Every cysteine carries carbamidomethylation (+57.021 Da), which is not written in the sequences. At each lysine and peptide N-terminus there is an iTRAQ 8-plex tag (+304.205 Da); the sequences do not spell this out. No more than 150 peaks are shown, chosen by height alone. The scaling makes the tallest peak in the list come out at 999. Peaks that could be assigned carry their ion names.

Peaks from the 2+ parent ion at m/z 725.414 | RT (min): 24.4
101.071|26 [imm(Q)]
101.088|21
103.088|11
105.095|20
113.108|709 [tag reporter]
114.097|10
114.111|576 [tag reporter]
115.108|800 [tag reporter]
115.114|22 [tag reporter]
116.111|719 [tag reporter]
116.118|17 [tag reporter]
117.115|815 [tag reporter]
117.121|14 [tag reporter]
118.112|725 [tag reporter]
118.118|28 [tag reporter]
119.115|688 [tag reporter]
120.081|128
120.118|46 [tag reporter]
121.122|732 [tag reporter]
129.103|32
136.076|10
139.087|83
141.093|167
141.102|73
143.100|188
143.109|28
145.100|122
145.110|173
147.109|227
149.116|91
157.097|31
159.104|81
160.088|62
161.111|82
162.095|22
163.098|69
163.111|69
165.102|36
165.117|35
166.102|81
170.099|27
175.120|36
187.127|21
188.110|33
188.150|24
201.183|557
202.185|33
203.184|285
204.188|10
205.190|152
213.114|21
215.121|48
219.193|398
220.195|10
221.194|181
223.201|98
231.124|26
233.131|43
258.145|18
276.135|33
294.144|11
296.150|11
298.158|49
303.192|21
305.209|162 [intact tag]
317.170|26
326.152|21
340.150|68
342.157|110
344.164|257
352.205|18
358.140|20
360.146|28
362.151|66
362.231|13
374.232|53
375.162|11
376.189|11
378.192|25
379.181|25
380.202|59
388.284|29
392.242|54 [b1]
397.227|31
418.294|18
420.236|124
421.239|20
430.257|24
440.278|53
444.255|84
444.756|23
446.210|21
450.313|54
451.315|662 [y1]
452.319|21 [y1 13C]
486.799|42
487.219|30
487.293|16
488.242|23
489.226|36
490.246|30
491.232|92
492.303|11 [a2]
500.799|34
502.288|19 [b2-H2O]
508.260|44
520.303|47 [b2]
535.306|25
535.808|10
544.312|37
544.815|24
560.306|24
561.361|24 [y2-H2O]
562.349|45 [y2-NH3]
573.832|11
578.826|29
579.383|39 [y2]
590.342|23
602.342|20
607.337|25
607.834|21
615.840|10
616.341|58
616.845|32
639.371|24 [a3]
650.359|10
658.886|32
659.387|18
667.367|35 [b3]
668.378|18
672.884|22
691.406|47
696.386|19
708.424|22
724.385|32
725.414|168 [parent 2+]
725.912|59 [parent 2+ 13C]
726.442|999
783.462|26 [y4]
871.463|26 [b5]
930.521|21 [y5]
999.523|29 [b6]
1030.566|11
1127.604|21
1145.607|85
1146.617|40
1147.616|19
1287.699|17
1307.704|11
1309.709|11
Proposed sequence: SQFGFQK [uncertain]

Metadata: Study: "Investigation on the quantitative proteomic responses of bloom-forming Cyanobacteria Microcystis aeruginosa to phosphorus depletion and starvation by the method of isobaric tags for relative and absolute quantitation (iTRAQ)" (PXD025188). The biological material was derived from Microcystis aeruginosa. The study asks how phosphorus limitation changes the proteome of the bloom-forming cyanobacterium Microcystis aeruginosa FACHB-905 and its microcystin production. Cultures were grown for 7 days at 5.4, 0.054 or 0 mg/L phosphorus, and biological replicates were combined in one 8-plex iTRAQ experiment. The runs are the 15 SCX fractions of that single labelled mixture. Conditions of this sample: strain: FACHB-905; material: cells; medium: BG-11 with varied phosphorus; time: 7 days; mixed conditions: phosphorus 5.4 mg/L (2 replicates), 0.054 mg/L (3 replicates), 0 mg/L (3 replicates); fraction: SCX fraction 9. Digestion was done with trypsin. The instrument was Q Exactive HF, and the fragmentation method was HCD.